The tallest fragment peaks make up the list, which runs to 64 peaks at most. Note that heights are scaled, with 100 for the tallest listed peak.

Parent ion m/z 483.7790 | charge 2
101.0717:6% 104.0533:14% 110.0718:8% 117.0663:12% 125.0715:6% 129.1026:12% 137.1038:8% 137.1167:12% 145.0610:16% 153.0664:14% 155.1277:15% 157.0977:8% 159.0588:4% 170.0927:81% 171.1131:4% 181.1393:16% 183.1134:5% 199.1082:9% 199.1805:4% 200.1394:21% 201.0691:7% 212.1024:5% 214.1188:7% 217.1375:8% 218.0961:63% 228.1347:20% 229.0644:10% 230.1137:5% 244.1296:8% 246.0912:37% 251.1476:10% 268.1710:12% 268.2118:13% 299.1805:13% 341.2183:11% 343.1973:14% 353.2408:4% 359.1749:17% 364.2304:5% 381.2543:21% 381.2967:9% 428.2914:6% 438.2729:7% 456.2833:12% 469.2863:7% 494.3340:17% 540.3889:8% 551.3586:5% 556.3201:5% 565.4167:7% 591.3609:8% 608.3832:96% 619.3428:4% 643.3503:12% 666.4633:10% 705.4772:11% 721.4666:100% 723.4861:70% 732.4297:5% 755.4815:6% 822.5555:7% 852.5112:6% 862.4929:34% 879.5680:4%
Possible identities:
* NMINIISR[+6.0201], 99%
Mods: a heavy SILAC label on R8
Monoisotopic mass: 965.5424 Da
Precursor mass error: +1.1 ppm
Matched intensity: 46%
Protein's organism: Homo sapiens
Neutral mass: 965.543 Da
Order not shown by the fragments: N4-I5
Interpreted peaks: 721.47 = y6, 608.38 = y5, 218.10 = a2, 246.09 = b2, 381.25 = y3, 200.14 = internal-IN-CO, 228.13 = internal-IN, 359.17 = b3, 181.14 = y1, 104.05 = immonium M, 268.17 = y2, 341.22 = internal-INI, 251.15 = y2-NH3, 229.06 = b2-NH3, 591.36 = y5-NH3, 852.51 = y7, 364.23 = y3-NH3

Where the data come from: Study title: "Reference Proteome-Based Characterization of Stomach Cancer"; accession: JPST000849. Taxon: Homo sapiens. Cleaved with trypsin. MS instrument: Q Exactive | fragmentation: HCD.